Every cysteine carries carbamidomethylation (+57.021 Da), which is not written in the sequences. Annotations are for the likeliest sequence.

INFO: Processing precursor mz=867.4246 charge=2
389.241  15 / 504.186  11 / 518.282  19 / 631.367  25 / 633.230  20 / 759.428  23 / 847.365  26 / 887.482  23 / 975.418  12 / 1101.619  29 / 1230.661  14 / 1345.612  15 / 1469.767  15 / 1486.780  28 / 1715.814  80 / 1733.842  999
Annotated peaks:
y3 +LEK 389.241
y4 +E 518.282
y5 +L 631.367
y6 +Q 759.428
y7 +Q 887.482
y8 +K(hib) 1101.619
y9 +E 1230.661
y11 +QQ 1486.780
b4 504.186
b5 +E 633.230
b6 +K(hib) 847.365
b7 +Q 975.418
b10 +QLE 1345.612
y11-NH3 1469.767
precursor 1733.842
Top hit: CSQQEK(hib)QQLELEK
Conf.: fairly confident
Elemental formula: C71H120N20O28S
Mass error: +2.6 ppm
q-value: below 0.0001
Protein match: Alpha-1-acid glycoprotein 2 (Orm2, P07361)
Position in protein: 184-196
Order taken from the database: C1-S2, L11-K13

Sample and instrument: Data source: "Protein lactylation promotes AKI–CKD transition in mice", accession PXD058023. The sample under study is from Mus musculus. Recorded for this sample: material: kidney. Proteolysis was carried out with trypsin. The instrument in this experiment was timsTOF Pro. These are deconvoluted peaks, so an ion of higher charge, the precursor included, can appear at its 1+ m/z.